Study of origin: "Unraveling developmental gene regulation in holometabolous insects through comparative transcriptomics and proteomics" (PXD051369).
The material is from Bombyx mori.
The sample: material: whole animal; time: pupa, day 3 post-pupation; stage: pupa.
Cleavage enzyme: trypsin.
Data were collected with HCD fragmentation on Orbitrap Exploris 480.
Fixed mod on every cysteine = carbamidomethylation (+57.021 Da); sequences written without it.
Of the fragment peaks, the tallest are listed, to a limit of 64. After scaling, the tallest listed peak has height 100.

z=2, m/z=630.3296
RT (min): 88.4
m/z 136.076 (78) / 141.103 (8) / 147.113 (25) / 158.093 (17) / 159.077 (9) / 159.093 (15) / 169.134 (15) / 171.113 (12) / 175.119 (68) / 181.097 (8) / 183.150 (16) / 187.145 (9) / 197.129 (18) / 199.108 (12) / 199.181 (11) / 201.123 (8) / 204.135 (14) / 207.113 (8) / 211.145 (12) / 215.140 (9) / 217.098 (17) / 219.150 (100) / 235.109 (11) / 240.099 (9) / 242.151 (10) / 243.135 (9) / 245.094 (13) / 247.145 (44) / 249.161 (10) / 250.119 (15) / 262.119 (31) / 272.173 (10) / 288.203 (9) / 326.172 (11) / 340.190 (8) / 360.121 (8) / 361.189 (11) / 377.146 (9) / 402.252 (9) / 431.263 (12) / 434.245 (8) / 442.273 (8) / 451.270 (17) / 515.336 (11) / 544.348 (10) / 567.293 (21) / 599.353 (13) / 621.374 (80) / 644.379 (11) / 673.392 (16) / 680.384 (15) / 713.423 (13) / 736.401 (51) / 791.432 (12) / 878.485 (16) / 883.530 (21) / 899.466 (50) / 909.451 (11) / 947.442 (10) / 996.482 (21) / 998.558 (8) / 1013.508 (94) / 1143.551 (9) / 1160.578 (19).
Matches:
1) VFNYDGIYLR: 90%
PTMs: none | Formula: C60H86N14O16 | Error: +8.0 ppm | Intensity explained: 56% | Bond coverage: 8 of 9 | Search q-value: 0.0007 | From protein: Brain tumor protein (101743927, A0A8R2DJZ8) | Residues: 762-771 | Organism: Bombyx mori | Neutral mass: 1258.645 Da | Residues whose order the peaks leave open: G6-I7
Annotated peaks: imm. Y at 136.076 | y1-NH3 at 158.093 | int(GI) at 171.113 | y1 at 175.119 | a2 at 219.150 | b2 at 247.145 | int(FN) at 262.119 | y2 at 288.203 | b3 at 361.189 | y3-NH3 at 434.245 | y3 at 451.270 | y5 at 621.374 | y6 at 736.401 | y7 at 899.466 | y8-NH3 at 996.482 | y8 at 1013.508 | y9-NH3 at 1143.551 | y9 at 1160.578